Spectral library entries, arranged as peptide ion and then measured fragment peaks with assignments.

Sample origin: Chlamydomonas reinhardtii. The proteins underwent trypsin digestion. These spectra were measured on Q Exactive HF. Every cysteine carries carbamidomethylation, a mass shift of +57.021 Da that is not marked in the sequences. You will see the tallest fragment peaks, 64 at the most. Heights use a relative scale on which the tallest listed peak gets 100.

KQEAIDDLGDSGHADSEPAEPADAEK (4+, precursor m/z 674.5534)
102.056 1 imm E
110.072 2 imm H
129.103 3 y_1-H2O
141.102 2 int. PA-CO
147.113 2 y_1
156.009 2
169.097 3 int. PA
175.119 1
178.054 3
210.025 22
212.020 1
240.135 2 b_2-NH3
249.986 1
267.998 3
276.157 1 y_2
284.123 4 int. PAD
298.141 5 int. EPA
308.005 3
315.658 8 y_6++
329.145 1 int. QEA
347.192 5 y_3
355.161 5 int. PADA
360.200 2
386.206 2 b_3
395.156 2
401.982 3
405.182 2
457.238 3 b_4
461.027 3
462.220 5 y_4
464.226 6 y_9++
468.183 3
474.203 2
484.206 11 int. PADAE
488.295 3
506.915 2
533.254 10 y_5
546.263 3
570.325 3 b_5
604.831 2
612.299 5 y_6-H2O
622.843 5
630.309 100 y_6
632.804 3
641.313 21
655.364 3
657.318 3
665.790 11
684.285 4
694.326 7
719.334 5 b_14++
741.338 17 y_7-H2O
759.349 12 y_7
776.849 16 b_15++
800.375 33 b_7
811.365 13 b_16-H2O++
820.357 10 b_16++
828.325 7
830.387 13 y_8
875.880 27 b_17-H2O++
884.884 44 b_17++
927.439 14 y_9
1183.523 36
Confidence: 0.99